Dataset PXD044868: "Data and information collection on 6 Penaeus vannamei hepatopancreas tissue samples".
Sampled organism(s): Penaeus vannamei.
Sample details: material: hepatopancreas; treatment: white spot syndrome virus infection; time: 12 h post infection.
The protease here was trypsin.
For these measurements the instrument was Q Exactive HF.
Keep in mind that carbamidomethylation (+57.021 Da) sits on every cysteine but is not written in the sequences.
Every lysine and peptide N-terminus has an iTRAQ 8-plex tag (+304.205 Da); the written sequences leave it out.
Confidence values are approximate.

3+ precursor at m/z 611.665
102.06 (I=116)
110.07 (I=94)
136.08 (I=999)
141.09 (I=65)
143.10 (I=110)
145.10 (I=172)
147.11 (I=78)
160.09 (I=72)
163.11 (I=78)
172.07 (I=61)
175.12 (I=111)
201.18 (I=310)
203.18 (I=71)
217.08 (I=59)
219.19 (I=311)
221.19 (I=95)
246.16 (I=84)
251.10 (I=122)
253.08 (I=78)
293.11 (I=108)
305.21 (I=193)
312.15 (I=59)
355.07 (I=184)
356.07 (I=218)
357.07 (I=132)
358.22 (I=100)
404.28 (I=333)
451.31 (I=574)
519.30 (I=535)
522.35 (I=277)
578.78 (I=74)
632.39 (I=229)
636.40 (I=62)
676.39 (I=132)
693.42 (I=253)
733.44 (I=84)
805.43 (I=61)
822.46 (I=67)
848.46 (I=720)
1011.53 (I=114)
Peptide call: VDLTDYEGNAK
Posterior probability: 99%
Competing matches: n/a
PTMs: only the fixed ones; Calculated mass: 1831.9777 Da; Intensity explained: 63%; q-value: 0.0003; Precursor neutral mass: 1831.973 Da; Residues whose order the peaks leave open: none
What each peak is: {"immonium Y": 136.08, "b5": 848.46, "y1": 451.31, "b2": 519.30, "b1": 404.28, "y2": 522.35, "y4": 693.42, "b3": 632.39, "y4-17": 676.39, "immonium E": 102.06, "b6": 1011.53, "int. YE": 293.11, "b4": 733.44, "y5": 822.46, "y3": 636.40, "y5-17": 805.43, "int. GN": 172.07, "int. TD": 217.08}